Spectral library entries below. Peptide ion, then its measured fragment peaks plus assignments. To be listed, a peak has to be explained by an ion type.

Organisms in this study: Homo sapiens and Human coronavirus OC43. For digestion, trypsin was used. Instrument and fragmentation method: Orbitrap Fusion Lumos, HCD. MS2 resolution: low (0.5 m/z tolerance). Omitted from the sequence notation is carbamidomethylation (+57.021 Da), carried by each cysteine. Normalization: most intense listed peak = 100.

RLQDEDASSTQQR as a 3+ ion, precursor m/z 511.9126
175.21 13 y1
266.76 5 y4^2
270.24 11 b2
286.23 5 y2-NH3
303.24 13 y2
379.23 5 b6^2
398.31 20 b3
399.35 6 b3+i
414.28 8 y3-NH3
431.28 26 y3
432.36 5 y3+i
458.33 5 b8^2
514.30 9 y4-H2O
532.31 37 y4
533.34 6 y4+i
619.37 53 y5
620.40 9 y5+i
625.38 5 b5-NH3
642.51 24 b5
706.41 54 y6
707.40 13 y6+i
739.37 5 b6-H2O
757.38 100 b6
758.41 28 b6+i
777.43 11 y7
828.46 32 b7
829.46 13 b7+i
897.45 10 b8-H2O
915.54 8 b8
984.48 5 b9-H2O
Posterior probability: 0.99